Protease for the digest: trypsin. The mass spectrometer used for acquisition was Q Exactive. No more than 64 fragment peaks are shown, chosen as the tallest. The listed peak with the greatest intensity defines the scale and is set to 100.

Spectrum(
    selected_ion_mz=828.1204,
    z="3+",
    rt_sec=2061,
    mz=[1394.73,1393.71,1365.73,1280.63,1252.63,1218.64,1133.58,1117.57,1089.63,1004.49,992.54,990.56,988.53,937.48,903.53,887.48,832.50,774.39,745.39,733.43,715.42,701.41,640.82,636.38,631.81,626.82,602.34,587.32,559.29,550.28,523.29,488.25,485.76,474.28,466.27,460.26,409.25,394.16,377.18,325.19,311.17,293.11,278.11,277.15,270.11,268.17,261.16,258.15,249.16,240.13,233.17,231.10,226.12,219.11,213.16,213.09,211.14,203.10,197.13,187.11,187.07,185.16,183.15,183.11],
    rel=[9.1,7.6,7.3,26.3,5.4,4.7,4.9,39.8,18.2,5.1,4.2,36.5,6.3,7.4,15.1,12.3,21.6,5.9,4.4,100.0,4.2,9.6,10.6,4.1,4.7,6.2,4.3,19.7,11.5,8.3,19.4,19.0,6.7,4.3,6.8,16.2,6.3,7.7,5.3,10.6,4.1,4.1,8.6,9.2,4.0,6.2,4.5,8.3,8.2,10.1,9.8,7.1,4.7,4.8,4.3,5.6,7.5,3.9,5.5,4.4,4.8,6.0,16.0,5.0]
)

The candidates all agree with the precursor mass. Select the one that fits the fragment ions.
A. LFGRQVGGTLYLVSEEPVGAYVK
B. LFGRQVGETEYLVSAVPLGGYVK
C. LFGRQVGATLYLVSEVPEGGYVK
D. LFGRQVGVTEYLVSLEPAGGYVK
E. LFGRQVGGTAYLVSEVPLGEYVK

(B)
b and y ions matched: 7 for A, 20 for B, 7 for C, 7 for D and 5 for E.

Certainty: 99%
Peak assignments: {"y7": 733.43, "b10": 1117.57, "y10": 990.56, "b11": 1280.63, "y8": 832.50, "int PLGGYV": 587.32, "y5": 523.29, "int PLGGY": 488.25, "y11": 1089.63, "int PL-CO": 183.15, "y9": 903.53, "b8": 887.48, "b10^2": 559.29, "b11^2": 640.82, "int PLGG": 325.19, "int VSA-H2O": 240.13, "a2": 233.17, "b6": 701.41, "int YL": 277.15, "int GGY": 278.11, "int VSA": 258.15, "b10-H2O^2": 550.28, "int YL-CO": 249.16, "int TEY": 394.16, "b12": 1393.71, "int PL": 211.14, "int ET": 231.10, "y4": 466.27, "b9-H2O^2": 485.76, "b9": 988.53, "y3": 409.25, "int AVP": 268.17, "int LV-CO": 185.16, "int ET-H2O": 213.09, "int VP": 197.13, "a11": 1252.63, "int GGYV": 377.18, "int GE": 187.07, "b11-H2O^2": 631.81, "b2": 261.16, "int VS": 187.11, "b4": 474.28, "int LV": 213.16, "b5": 602.34, "int EY": 293.11, "y6": 636.38, "int ET-CO": 203.10}